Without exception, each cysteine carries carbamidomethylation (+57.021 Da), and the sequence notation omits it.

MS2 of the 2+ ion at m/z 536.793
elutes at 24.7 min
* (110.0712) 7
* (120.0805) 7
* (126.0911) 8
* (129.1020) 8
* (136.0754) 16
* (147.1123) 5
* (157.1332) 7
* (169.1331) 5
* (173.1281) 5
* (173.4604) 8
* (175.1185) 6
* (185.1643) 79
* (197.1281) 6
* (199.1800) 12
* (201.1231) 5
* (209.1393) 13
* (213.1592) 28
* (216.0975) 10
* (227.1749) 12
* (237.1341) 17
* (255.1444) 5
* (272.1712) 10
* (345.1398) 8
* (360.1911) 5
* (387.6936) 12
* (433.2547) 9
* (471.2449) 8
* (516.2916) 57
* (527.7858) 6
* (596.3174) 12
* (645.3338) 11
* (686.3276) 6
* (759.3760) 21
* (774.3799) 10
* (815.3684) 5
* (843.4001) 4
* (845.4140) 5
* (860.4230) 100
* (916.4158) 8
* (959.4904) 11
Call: IVTNEPFPR
Assignment confidence: 99%
Elemental formula: C49H77N13O14
Calculated mass: 1071.5713 Da
Cleavages seen: 7 of 8
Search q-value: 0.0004
Ions assigned: 120.0805 = Imm-F, 173.1281 = internal-VT-CO, 175.1185 = y1, 185.1643 = a2, 201.1231 = internal-VT, 213.1592 = b2, 216.0975 = internal-TN, 255.1444 = y2-NH3, 272.1712 = y2, 345.1398 = internal-TNE, 471.2449 = y8-H2O 2+, 516.2916 = y4, 527.7858 = prec-H2O 2+, 645.3338 = y5, 759.3760 = y6, 843.4001 = y7-NH3, 860.4230 = y7, 959.4904 = y8
Probable co-eluting peptide: HVPVYVTEDMVGHK (3+, m/z 537.60): 147.1123 = y1, 237.1341 = b2, 433.2547 = b4, 596.3174 = b5, 686.3276 = y6, 815.3684 = y7, 916.4158 = y8

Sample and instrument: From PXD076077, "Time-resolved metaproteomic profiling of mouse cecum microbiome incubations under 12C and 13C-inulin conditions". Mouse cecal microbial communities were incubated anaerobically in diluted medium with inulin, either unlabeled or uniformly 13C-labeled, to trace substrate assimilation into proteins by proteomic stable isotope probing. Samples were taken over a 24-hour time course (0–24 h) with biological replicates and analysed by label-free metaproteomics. Digestion of the proteins employed trypsin. Tandem mass spectra were obtained on Orbitrap Fusion by means of HCD fragmentation.